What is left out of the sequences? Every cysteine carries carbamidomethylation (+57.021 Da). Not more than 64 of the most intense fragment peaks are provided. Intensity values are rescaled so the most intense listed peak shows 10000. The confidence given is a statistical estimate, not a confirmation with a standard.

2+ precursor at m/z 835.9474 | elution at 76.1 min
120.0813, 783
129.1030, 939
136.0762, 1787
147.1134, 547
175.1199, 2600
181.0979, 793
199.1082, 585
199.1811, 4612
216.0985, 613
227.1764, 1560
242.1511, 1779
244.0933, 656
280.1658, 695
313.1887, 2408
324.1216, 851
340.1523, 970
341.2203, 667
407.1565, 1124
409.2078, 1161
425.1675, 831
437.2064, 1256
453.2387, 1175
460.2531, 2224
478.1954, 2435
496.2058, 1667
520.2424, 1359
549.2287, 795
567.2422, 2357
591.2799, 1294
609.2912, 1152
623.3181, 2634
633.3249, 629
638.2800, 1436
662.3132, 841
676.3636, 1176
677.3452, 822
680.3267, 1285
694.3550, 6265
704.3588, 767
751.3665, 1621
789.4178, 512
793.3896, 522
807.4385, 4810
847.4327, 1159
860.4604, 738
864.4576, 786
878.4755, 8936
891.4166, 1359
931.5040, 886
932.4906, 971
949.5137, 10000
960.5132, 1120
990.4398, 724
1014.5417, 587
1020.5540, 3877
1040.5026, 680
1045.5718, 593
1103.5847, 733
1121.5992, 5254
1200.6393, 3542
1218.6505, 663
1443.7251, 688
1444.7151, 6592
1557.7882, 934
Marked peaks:
- y1 +R, 175.1199
- y4 +GLD, 460.2531
- y5 +Y, 623.3181
- y6 +A, 694.3550
- y7 +I, 807.4385
- y8 +A, 878.4755
- y9 +A, 949.5137
- y10 +A, 1020.5540
- y11 +T, 1121.5992
- y12 +P, 1218.6505
- y14 +N[Ammonia-loss]E, 1444.7151
- y15 +I, 1557.7882
- b2 +II, 227.1764
- b4 +N[Ammonia-loss]E, 453.2387
- b9, 864.4576
- y8-H2O, 860.4604
- y9-H2O, 931.5040
- y9-NH3, 932.4906
- y11-H2O, 1103.5847
- y12-H2O, 1200.6393
- b6-H2O, 633.3249
- b7-H2O, 704.3588
- b10-NH3, 960.5132
- a2, 199.1811
- int(PT-H2O), 181.0979
- int(PT), 199.1082
- int(N[Ammonia-loss]EP), 324.1216
- int(IN[Ammonia-loss]E), 340.1523
- int(N[Ammonia-loss]EPT), 425.1675
- int(IN[Ammonia-loss]EP), 437.2064
- immonium Y, 136.0762
Peptide: IIN[Ammonia-loss]EPTAAAIAYGLDR (confidence 45%); else other (confidence 55%)
Observed mass: 1669.880 Da

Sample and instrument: The sample was prepared from Homo sapiens. Recorded for this sample: strain: HEK293T; material: cells; genotype: overexpression of Flag-tagged human RIPK1; treatment: anti-Flag pull-down of Flag-RIPK1; extract: anti-Flag immunoprecipitate, in-gel tryptic digest. The digesting enzyme was trypsin. Mass spectrometer Orbitrap Fusion, fragmentation HCD.